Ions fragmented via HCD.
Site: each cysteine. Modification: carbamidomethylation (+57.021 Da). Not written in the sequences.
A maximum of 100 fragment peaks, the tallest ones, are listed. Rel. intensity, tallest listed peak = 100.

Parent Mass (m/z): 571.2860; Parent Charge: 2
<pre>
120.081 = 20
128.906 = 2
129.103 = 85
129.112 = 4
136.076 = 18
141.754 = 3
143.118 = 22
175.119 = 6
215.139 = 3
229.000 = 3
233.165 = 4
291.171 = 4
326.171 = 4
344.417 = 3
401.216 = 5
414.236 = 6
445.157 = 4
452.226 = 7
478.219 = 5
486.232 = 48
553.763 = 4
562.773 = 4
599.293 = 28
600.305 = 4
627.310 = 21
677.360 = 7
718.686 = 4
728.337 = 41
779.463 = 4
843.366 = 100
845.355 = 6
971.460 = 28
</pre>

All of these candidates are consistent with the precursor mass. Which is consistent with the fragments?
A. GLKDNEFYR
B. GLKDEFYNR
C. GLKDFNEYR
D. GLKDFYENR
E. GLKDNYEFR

Best fit: B
Count the b and y ions that match: 6 for A, 8 for B, 6 for C, 6 for D and 6 for E.

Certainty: 0.99
Explained peaks: 120.081: immonium F; 136.076: immonium Y; 143.118: a2; 175.119: y1; 414.236: b4; 452.226: y3; 486.232: y7++; 562.773: p-NH3++; 599.293: y4; 728.337: y5; 843.366: y6; 971.460: y7